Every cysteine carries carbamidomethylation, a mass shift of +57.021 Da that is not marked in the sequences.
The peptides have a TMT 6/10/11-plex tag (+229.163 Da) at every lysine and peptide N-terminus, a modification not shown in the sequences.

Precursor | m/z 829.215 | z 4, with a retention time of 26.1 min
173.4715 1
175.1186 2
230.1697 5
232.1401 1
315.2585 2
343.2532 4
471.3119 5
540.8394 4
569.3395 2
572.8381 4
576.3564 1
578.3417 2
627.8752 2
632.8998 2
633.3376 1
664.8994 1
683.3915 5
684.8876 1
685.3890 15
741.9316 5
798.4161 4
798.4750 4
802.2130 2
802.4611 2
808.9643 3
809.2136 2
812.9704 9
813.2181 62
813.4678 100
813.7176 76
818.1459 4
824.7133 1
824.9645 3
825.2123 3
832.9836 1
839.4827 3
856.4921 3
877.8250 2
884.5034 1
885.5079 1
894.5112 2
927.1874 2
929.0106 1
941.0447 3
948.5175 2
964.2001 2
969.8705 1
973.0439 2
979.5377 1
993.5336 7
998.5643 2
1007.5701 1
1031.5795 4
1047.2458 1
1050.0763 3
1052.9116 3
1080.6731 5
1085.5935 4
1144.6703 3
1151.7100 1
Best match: IQPDDKVDILCTELAPGKPITM[+15.9949]R
Chance of being right: 0.99
Modifications: oxidation on M22 | Elemental formula: C137[13C]12H252N33[15N]3O43S2 | Theoretical neutral mass: 3312.8394 Da | Matched intensity: 88% | Cleavages seen: 15 of 22 | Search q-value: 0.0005 | Protein: Aconitate hydratase, mitochondrial (CTHT_0048840, G0SB45) | Protein positions: 702-724 | Species: Chaetomium thermophilum
Annotated peaks:
173.4715 1 n/a
175.1186 2 y1
230.1697 5 tag ion
232.1401 1 n/a
315.2585 2 a1
343.2532 4 b1
471.3119 5 b2
540.8394 4 y8-CH4SO^2
569.3395 2 b6-H2O^2
572.8381 4 y8^2
576.3564 1 n/a
578.3417 2 b6^2
627.8752 2 b7^2
632.8998 2 y10-CH4SO^2
633.3376 1 y5
664.8994 1 y10^2
683.3915 5 b4
684.8876 1 n/a
685.3890 15 b8^2
741.9316 5 b9^2
798.4161 4 b5
798.4750 4 b10^2
802.2130 2 n/a
802.4611 2 n/a
808.9643 3 n/a
809.2136 2 n/a
812.9704 9 n/a
813.2181 62 precursor-CH4SO^4
813.4678 100 precursor-CH4SO^4 M+1
813.7176 76 precursor-CH4SO^4 M+2
818.1459 4 n/a
824.7133 1 precursor-H2O^4
824.9645 3 precursor-NH3^4
825.2123 3 precursor-NH3^4 M+1
832.9836 1 n/a
839.4827 3 y18^3
856.4921 3 n/a
877.8250 2 y19^3
884.5034 1 n/a
885.5079 1 n/a
894.5112 2 b18^3
927.1874 2 n/a
929.0106 1 b12^2
941.0447 3 y15-CH4SO^2
948.5175 2 y21^3
964.2001 2 n/a
969.8705 1 n/a
973.0439 2 y15^2
979.5377 1 n/a
993.5336 7 b13^2
998.5643 2 n/a
1007.5701 1 n/a
1031.5795 4 n/a
1047.2458 1 b22^3
1050.0763 3 b14^2
1052.9116 3 n/a
1080.6731 5 y8-CH4SO
1085.5935 4 b15^2
1144.6703 3 y8
1151.7100 1 y9-CH4SO

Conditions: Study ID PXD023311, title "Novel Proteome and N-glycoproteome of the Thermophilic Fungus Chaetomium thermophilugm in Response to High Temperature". Organism(s): Thermochaetoides thermophila. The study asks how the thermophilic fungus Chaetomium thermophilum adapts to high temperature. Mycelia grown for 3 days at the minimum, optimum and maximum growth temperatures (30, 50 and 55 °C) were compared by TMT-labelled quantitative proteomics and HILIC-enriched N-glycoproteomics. Recorded for this sample: strain: CGMCC 3.17990; material: mycelium; medium: CCM medium; time: 3 days growth; temperature: 30, 50 and 55 °C mixed in one TMT set; fraction: 11. Protease for the digest: trypsin. Acquisition details: instrument Q Exactive Plus, fragmentation HCD.